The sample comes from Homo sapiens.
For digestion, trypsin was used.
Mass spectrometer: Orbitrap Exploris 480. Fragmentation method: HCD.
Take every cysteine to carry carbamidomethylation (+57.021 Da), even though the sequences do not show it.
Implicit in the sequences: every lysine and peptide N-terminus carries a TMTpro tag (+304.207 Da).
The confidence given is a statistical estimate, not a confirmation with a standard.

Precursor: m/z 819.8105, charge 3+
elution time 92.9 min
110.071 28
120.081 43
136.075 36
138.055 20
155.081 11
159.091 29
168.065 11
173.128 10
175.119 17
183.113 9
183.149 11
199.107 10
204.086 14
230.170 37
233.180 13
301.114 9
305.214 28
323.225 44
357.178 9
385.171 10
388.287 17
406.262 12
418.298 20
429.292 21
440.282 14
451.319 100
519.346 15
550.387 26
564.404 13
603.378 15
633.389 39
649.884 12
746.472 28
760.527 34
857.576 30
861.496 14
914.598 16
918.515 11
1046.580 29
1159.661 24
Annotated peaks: 451.319 [y1] | 550.387 [y2] | 760.527 [y4] | 857.576 [y5] | 429.292 [y5²⁺] | 914.598 [y6] | 649.884 [y10²⁺] | 406.262 [b1] | 519.346 [b2] | 633.389 [b3] | 746.472 [b4] | 861.496 [b5] | 918.515 [b6] | 1046.580 [b7] | 1159.661 [b8] | 155.081 [internal GP] | 199.107 [internal PT] | 301.114 [internal N(+0.98)GQ] | 385.171 [internal PTGE] | 305.214 [whole tag]
Shortlist: {"TLNIN(+0.98)GQIPTGEGPPLVK": "99%"}
Molecular formula: C98[13C]14H187N23[15N]4O33
Calculated monoisotopic mass: 2456.4136 Da
Precursor mass error: -1.6 ppm
Share of listed intensity explained: 54%
Backbone bonds with an ion: 13 of 17
Source protein: Protein 4.1 (EPB41, P11171)
Protein's organism: Homo sapiens
Observed mass: 2456.410 Da
Residues the ladder does not order: P9-E12, P15-L16